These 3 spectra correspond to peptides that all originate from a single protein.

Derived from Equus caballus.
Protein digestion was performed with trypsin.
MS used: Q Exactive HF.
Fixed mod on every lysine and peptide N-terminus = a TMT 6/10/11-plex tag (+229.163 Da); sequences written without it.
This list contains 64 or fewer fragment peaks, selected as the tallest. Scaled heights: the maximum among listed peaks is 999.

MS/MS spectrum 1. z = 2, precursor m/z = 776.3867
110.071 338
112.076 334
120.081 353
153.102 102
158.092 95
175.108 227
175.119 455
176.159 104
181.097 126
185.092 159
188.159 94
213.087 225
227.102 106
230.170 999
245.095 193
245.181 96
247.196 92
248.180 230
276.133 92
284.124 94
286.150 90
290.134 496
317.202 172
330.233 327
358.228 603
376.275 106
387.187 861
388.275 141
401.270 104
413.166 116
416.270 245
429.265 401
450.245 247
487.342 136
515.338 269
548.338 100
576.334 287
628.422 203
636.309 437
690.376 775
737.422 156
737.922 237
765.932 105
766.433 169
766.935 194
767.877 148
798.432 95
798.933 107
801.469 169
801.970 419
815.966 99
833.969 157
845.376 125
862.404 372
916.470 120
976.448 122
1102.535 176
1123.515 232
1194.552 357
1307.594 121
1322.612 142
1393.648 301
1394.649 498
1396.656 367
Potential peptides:
* QAFNPEGEFQR (prob. 0.99)
Annotated peaks: 120.081 -> Imm-F; 158.092 -> y1-17; 175.119 -> y1; 230.170 -> cleaved tag; 284.124 -> internal PEG; 286.150 -> y2-17; 330.233 -> a1; 358.228 -> b1; 401.270 -> a2; 413.166 -> internal PEGE; 429.265 -> b2; 450.245 -> y3; 548.338 -> a3; 576.334 -> b3; 636.309 -> y5; 690.376 -> b4; 767.877 -> precursor-17(2+); 845.376 -> y7-17; 862.404 -> y7; 916.470 -> b6; 976.448 -> y8; 1102.535 -> b8; 1123.515 -> y9; 1194.552 -> y10

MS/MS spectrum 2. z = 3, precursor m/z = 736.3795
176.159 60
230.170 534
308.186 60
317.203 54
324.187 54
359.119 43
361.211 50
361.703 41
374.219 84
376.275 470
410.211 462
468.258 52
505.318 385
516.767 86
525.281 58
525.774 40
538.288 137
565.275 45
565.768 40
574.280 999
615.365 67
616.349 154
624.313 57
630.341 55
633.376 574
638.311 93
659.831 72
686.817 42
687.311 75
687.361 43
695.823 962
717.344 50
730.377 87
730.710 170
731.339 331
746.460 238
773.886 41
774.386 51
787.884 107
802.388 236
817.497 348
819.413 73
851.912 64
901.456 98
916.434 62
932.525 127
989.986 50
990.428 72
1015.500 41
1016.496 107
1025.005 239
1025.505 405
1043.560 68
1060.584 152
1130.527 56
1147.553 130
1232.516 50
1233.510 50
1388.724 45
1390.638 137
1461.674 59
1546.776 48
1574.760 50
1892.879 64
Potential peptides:
* SSSRGDVNDQDAIQEK (prob. 0.99)
Annotated peaks: 230.170 -> cleaved tag; 308.186 -> y3-18(2+); 317.203 -> b1; 324.187 -> b4(2+); 359.119 -> internal DQD; 376.275 -> y1; 410.211 -> b6(2+); 505.318 -> y2; 516.767 -> b8(2+); 565.275 -> b9-18(2+); 565.768 -> b9-17(2+); 574.280 -> b9(2+); 615.365 -> y3-18; 616.349 -> y3-17; 630.341 -> b4-17; 633.376 -> y3; 638.311 -> b10(2+); 686.817 -> b11-18(2+); 687.311 -> b11-17(2+); 687.361 -> b5-17; 695.823 -> b11(2+); 730.377 -> precursor-18(3+); 730.710 -> precursor-17(3+); 731.339 -> b12(2+); 746.460 -> y4; 787.884 -> b13(2+); 802.388 -> b6-17; 817.497 -> y5; 819.413 -> b6; 851.912 -> b14(2+); 901.456 -> b7-17; 916.434 -> b15(2+); 932.525 -> y6; 1015.500 -> b8-17; 1043.560 -> y7-17; 1060.584 -> y7; 1130.527 -> b9-17; 1147.553 -> b9; 1388.724 -> y10; 1390.638 -> b11; 1461.674 -> b12; 1574.760 -> b13

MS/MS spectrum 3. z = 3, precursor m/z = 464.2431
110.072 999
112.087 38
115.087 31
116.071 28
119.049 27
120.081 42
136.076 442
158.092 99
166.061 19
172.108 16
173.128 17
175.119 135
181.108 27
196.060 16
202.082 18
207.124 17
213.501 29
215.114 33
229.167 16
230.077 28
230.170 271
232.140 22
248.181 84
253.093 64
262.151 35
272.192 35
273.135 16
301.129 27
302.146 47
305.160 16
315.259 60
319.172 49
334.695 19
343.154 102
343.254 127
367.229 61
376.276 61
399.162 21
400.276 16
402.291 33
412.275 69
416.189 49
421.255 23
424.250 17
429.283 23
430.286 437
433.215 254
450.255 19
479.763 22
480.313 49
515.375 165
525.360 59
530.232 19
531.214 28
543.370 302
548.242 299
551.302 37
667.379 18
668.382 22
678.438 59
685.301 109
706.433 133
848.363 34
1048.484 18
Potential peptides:
* ISLYHDNSGR (prob. 0.99)
Annotated peaks: 110.072 -> Imm-H; 112.087 -> Imm-R-17; 136.076 -> Imm-Y; 158.092 -> y1-17; 175.119 -> y1; 202.082 -> internal NS; 215.114 -> y2-17; 230.077 -> internal DN; 230.170 -> cleaved tag; 232.140 -> y2; 253.093 -> internal HD; 273.135 -> internal YH-28; 301.129 -> internal YH; 302.146 -> y3-17; 315.259 -> a1; 319.172 -> y3; 343.154 -> y6(2+); 343.254 -> b1; 402.291 -> a2; 412.275 -> b2-18; 416.189 -> y4-17; 430.286 -> b2; 433.215 -> y4; 479.763 -> b6(2+); 515.375 -> a3; 525.360 -> b3-18; 530.232 -> y5-18; 531.214 -> y5-17; 543.370 -> b3; 548.242 -> y5; 678.438 -> a4; 685.301 -> y6; 706.433 -> b4; 848.363 -> y7; 1048.484 -> y9

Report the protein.
Myotilin (MYOT, A0A9L0SLA5).

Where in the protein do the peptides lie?
SSSRGDVNDQDAIQEK (541-556), ISLYHDNSGR (706-715), QAFNPEGEFQR (785-795).

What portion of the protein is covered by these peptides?
37 of 808 residues covered (5%).